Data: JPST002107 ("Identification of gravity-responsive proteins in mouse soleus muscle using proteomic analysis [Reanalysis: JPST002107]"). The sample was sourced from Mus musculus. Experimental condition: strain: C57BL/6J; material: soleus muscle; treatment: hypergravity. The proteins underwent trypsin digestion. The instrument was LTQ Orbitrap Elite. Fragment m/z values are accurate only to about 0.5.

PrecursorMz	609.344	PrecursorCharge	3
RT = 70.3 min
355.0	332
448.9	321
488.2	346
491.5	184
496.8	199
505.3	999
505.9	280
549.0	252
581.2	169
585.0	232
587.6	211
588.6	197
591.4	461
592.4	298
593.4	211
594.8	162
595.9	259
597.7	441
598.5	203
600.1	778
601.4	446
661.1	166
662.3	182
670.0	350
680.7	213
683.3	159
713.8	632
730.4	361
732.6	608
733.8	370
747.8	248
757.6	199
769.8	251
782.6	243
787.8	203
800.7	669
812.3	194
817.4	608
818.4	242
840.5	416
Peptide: (+57.02)-KFPGPVVNLSEIQNVK 40% / K(+57.02)FPGPVVNLSEIQNVK 25%
Identified fragments, assuming the first:
- 488.2: y4
- 601.4: y5
- 730.4: y6
- 817.4: y7
- 683.3: b6
- 448.9: b8 2+
- 505.3: b9 2+
- 549.0: b10 2+
- 670.0: b12 2+
- 840.5: b15 2+
- 818.4: y7 13C